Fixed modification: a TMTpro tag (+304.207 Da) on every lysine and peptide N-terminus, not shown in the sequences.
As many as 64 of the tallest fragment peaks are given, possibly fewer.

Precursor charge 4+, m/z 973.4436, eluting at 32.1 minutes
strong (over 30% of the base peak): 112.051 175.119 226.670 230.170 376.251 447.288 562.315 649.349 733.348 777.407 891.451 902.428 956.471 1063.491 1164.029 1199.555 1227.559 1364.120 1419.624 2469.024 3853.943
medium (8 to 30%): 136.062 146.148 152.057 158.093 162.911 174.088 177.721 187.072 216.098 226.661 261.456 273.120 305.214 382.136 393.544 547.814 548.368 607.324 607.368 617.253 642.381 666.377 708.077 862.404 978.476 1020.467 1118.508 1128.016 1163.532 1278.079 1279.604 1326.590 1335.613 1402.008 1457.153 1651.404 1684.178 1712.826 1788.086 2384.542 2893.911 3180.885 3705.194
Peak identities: 175.119 [y1]; 733.348 [y7]; 1118.508 [y10]; 1063.491 [y19++]; 1128.016 [y20++]; 1163.532 [y21++]; 1227.559 [y23++]; 1278.079 [y24++]; 376.251 [b1]; 447.288 [b2]; 562.315 [b3]; 649.349 [b4]; 777.407 [b5]; 891.451 [b6]; 978.476 [b7]; 1335.613 [b11]; 158.093 [y1-NH3]; 1326.590 [y25-NH3++]; 1419.624 [b12-NH3]; 273.120 [int(GNT)]; 305.214 [whole tag]; 1164.029 [y21++ 13C]
Candidates:
1. AADSQNSGEGNTGAAESSFSQEVSREQQPSSASER selected as M+1	leaning
2. AADSQNSGEGN[+0.9840]TGAAESSFSQEVSREQQPSSASER	doubtful
Observed mass: 3889.745 Da (M+1 peak)

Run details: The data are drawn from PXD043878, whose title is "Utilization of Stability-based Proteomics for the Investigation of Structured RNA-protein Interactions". This one is from Homo sapiens. Sample details: strain: LNCaP; material: nuclear lysate. The digest was prepared with trypsin. The peptide ions were fragmented by HCD; the mass spectrometer was Orbitrap Exploris 480.